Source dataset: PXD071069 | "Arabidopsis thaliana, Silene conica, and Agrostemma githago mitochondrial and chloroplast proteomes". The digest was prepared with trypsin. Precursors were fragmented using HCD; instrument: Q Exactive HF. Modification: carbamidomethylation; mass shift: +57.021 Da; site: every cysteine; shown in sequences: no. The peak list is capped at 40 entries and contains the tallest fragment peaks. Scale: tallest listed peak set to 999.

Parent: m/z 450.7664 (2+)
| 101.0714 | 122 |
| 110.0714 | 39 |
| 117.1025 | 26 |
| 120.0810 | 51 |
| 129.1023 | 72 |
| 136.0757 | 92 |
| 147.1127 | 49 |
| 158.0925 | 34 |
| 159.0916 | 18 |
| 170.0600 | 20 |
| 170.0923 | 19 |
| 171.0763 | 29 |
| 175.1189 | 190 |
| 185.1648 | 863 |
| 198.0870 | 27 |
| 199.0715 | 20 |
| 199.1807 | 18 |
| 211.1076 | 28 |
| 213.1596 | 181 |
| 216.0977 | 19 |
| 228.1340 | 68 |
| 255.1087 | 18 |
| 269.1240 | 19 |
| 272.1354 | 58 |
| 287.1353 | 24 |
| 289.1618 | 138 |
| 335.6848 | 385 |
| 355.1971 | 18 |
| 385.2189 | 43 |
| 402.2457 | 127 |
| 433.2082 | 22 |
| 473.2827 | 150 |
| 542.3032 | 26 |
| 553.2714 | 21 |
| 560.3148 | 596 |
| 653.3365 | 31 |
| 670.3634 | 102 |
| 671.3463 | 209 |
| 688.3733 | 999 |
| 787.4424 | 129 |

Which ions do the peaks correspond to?
y1 at 175.1189, y2 at 289.1618, y3 at 402.2457, y4 at 473.2827, y5 at 560.3148, y6 at 688.3733, y7 at 787.4424, b2 at 213.1596, y1-NH3 at 158.0925, y2-NH3 at 272.1354, y3-NH3 at 385.2189, y5-H2O at 542.3032, y6-H2O at 670.3634, y6-NH3 at 671.3463, y6-H2O(2+) at 335.6848, a2 at 185.1648, int QS-H2O at 198.0870, int QS at 216.0977, int VQ at 228.1340, int QSA-H2O at 269.1240, int QSA at 287.1353, imm Q at 101.0714

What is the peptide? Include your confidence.
- LVQSALNR, probability 99%

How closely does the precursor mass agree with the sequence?
-0.7 ppm, based on a calculated m/z of 450.7667.

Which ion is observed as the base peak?
The ion y6 accounts for m/z 688.3733: the last 6 residues (QSALNR), charge 1+.

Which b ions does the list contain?
b2.

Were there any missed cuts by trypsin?
It has none.